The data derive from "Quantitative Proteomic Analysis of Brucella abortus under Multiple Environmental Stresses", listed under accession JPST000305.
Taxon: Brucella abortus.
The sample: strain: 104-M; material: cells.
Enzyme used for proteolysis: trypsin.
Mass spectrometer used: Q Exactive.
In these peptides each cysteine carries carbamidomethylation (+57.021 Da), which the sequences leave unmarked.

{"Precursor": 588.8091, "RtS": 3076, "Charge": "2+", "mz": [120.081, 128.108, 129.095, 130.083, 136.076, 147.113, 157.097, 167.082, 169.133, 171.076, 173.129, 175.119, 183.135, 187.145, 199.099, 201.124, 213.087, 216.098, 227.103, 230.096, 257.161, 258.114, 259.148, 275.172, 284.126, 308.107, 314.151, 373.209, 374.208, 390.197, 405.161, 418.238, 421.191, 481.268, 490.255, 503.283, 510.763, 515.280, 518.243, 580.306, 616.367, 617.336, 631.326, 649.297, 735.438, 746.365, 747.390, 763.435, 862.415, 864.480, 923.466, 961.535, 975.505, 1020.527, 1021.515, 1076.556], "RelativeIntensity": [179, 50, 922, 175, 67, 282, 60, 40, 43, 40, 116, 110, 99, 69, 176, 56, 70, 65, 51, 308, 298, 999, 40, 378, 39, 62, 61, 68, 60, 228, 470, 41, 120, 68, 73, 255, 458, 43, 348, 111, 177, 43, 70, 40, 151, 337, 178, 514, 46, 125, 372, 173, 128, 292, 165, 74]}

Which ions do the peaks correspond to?
147.113,y1 +K
275.172,y2 +Q
390.197,y3 +D
503.283,y4 +I
616.367,y5 +I
763.435,y6 +F
923.466,y7 +C
1020.527,y8 +P
510.763,y8^2
157.097,b2 +GV
257.161,y2-H2O
405.161,internal-PCF
421.191,internal-CFI
518.243,internal-PCFI
631.326,internal-PCFII
120.081,immonium F

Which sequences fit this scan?
GVPCFIIDQK
Conf.: confident